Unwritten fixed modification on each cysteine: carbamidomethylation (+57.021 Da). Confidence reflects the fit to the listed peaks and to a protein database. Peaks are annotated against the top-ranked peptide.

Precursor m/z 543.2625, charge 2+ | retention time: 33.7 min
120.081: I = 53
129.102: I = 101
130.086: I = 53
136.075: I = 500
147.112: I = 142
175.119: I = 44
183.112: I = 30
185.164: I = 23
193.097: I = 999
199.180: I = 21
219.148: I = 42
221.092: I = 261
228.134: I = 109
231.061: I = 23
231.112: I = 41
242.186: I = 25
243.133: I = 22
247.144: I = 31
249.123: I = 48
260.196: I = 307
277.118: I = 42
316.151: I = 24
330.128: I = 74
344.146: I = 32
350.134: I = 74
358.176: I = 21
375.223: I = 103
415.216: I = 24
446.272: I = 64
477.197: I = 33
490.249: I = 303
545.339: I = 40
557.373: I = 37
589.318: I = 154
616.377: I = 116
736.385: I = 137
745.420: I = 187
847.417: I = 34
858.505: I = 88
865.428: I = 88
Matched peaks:
| m/z | ion |
|---|---|
| 147.112 | y1 +K |
| 260.196 | y2 +I |
| 375.223 | y3 +D |
| 490.249 | y4 +N(deam) |
| 589.318 | y5 +V |
| 736.385 | y6 +F |
| 865.428 | y7 +E |
| 221.092 | b2 +GY |
| 350.134 | b3 +E |
| 129.102 | y1-H2O |
| 130.086 | y1-NH3 |
| 242.186 | y2-H2O |
| 847.417 | y7-H2O |
| 193.097 | a2 |
| 219.148 | FV-CO internal |
| 231.061 | N(deam)D internal |
| 247.144 | FV internal |
| 249.123 | EF-CO internal |
| 277.118 | EF internal |
| 330.128 | VN(deam)D internal |
| 344.146 | N(deam)DI internal |
| 477.197 | FVN(deam)D internal |
| 120.081 | imm. F |
| 136.075 | imm. Y |
Suggested sequence: GYEFVN(deam)DIK
Confidence: 0.99
Alternatives: n/a
Mods: deamidation on N6 | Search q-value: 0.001 | Order taken from the database: G1-Y2

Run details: Proteolysis: trypsin. The instrument was Q Exactive, and the fragmentation method was HCD.